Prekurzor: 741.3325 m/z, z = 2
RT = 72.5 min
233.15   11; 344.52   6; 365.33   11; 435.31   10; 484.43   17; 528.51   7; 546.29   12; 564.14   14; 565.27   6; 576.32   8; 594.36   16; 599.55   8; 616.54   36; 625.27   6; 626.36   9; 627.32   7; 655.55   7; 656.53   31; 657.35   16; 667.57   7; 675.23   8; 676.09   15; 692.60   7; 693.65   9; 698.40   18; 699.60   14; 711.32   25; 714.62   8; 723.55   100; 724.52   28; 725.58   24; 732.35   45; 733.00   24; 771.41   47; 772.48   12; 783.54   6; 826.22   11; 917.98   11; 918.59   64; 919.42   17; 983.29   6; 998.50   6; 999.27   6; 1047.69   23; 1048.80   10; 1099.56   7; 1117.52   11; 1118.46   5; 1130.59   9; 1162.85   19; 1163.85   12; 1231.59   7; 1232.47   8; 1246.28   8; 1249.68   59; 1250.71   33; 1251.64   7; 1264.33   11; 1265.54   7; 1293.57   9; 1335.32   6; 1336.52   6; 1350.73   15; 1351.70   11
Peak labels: b2 233.15 | b4 435.31 | y4 484.43 | b5-H2O 546.29 | b5 564.14 | b5 M+1 565.27 | y5 599.55 | y11-H2O++ 616.54 | y11++ 625.27 | y6 656.53 | y6 M+1 657.35 | y12++ 676.09 | b6 711.32 | precursor-H2O++ 732.35 | y7 771.41 | y7 M+1 772.48 | b7 826.22 | y8 918.59 | y8 M+1 919.42 | b9 998.50 | y9 1047.69 | y9 M+1 1048.80 | y10 1162.85 | y10 M+1 1163.85 | y11-H2O 1231.59 | y11 1249.68 | y11 M+1 1250.71 | y12 1350.73 | y12 M+1 1351.70
Match: MTSDEFDGDLFAK[Label:13C(6)] (0.99)
Formula: C58[13C]6H94N14O24S
Monoisotopic mass: 1480.6487 Da
Mass error: +1.2 ppm
Matched intensity: 58%
Cleavages seen: 9 of 12
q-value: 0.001
Precursor neutral mass: 1480.650 Da

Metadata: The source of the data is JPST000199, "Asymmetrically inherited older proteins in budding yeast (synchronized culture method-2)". The sample was obtained from Saccharomyces cerevisiae. Sample conditions: run type: fraction series; material: daughter cells; time: one synchronized cell cycle from virgin G1 cells; fraction: 1. The proteins underwent trypsin digestion. Measured on LTQ Orbitrap. MS2 resolution: low (0.5 m/z tolerance).